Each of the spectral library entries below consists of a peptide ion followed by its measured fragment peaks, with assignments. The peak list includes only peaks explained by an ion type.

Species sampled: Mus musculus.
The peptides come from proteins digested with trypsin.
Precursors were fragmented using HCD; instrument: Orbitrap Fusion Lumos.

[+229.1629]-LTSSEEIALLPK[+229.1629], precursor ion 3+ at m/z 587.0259
157.133 2 = int(IA-CO)
185.128 1 = int(IA)
230.170 12 = intact tag
237.168 7 = y2 2+
241.081 1 = int(EE-H2O)
259.092 2 = int(EE)
343.254 3 = b1
376.275 22 = y1
444.302 3 = b2
473.328 87 = y2
513.324 1 = b3-H2O
531.334 5 = b3
600.355 5 = b4-H2O
618.366 7 = b4
699.495 4 = y4
719.413 3 = a5
729.396 2 = b5-H2O
747.408 25 = b5
770.532 3 = y5
848.455 9 = a6
858.435 2 = b6-H2O
876.450 100 = b6
961.538 2 = a7
989.534 17 = b7
1060.571 28 = b8
1173.654 3 = b9
How sure: 99%